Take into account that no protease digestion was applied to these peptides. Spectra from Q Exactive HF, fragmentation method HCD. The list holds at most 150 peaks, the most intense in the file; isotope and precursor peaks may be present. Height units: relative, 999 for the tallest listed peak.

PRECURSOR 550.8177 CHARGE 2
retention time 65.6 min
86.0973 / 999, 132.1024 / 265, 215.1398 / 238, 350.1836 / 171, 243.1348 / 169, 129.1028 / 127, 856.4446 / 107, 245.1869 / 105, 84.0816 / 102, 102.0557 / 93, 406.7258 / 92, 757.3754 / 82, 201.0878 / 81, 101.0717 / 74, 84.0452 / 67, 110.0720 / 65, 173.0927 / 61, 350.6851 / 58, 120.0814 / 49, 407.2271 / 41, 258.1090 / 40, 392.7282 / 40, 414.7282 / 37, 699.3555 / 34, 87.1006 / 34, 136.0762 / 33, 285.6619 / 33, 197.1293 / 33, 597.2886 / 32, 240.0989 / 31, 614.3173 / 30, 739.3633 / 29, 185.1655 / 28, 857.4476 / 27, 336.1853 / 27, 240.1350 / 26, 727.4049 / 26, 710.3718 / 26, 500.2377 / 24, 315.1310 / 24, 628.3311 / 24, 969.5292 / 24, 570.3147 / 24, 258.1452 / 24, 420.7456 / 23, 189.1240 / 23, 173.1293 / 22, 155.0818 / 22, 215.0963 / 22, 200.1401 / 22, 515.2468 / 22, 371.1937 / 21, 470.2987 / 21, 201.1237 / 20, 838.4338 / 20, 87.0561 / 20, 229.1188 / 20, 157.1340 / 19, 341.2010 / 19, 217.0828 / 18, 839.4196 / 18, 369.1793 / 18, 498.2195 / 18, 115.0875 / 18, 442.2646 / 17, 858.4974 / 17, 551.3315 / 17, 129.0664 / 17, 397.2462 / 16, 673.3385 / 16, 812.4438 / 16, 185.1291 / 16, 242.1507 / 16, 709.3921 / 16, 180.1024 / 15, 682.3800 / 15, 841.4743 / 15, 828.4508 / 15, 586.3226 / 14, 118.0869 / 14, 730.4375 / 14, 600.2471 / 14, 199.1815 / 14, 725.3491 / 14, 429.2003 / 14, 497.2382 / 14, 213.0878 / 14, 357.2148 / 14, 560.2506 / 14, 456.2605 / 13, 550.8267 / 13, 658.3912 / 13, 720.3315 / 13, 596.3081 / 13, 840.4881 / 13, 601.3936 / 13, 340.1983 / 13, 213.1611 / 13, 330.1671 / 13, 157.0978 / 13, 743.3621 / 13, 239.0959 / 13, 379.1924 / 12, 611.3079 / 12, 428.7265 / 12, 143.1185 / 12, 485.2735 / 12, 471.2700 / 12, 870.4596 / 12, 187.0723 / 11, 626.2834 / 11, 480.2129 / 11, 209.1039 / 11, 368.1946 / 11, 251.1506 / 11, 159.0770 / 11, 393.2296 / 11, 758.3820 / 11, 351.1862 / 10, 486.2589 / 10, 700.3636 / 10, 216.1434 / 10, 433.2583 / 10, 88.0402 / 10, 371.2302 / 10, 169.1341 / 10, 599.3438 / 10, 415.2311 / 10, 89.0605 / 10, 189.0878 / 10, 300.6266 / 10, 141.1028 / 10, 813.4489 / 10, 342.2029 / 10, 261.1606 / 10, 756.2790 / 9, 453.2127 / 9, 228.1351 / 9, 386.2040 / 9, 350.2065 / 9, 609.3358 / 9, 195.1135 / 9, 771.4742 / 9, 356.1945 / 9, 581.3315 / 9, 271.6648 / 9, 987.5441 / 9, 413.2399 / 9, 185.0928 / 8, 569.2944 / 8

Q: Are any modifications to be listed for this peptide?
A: No.

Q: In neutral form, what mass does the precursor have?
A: 1099.621 Da [(m/z − 1.00728) × 2].

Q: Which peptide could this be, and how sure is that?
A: LEQEKEVLL 99%

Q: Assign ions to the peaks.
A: 84.0452 [immonium E-18]; 84.0816 [immonium K-17]; 86.0973 [immonium L/I]; 87.1006 [immonium L/I M+1]; 101.0717 [immonium Q]; 102.0557 [immonium E]; 132.1024 [y1]; 185.1655 [VL-28 internal]; 201.1237 [EV-28 internal]; 213.1611 [VL internal]; 215.1398 [a2]; 216.1434 [a2 M+1]; 229.1188 [EV internal]; 240.0989 [EQ-18 internal]; 240.1350 [EK-18 internal]; 243.1348 [b2]; 245.1869 [y2]; 258.1090 [EQ internal]; 258.1452 [EK internal]; 342.2029 [EVL internal]; 357.2148 [KEV internal]; 368.1946 [QEK-18 internal]; 371.1937 [b3]; 379.1924 [b6^2]; 386.2040 [QEK internal]; 420.7456 [y7-18^2]; 428.7265 [b7^2]; 470.2987 [KEVL internal]; 485.2735 [b8^2]; 486.2589 [EKEV internal]; 500.2377 [b4]; 515.2468 [EQEK internal]; 601.3936 [y5]; 611.3079 [b5-17]; 628.3311 [b5]; 730.4375 [y6]; 739.3633 [b6-18]; 757.3754 [b6]; 758.3820 [b6 M+1]; 828.4508 [a7]; 838.4338 [b7-18]; 839.4196 [b7-17]; 840.4881 [y7-18]; 841.4743 [y7-17]; 856.4446 [b7]; 857.4476 [b7 M+1]; 858.4974 [y7]; 969.5292 [b8]; 987.5441 [y8]

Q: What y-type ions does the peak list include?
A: y1, y2, y5, y6, y7 and y8.

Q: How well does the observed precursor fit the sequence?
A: Computed m/z 550.8135, giving +7.6 ppm error.

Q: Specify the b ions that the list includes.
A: b2, b3, b4, b5, b6, b7 and b8.

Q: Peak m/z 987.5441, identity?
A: m/z 987.5441 is y8: the last 8 residues (EQEKEVLL), charge 1+.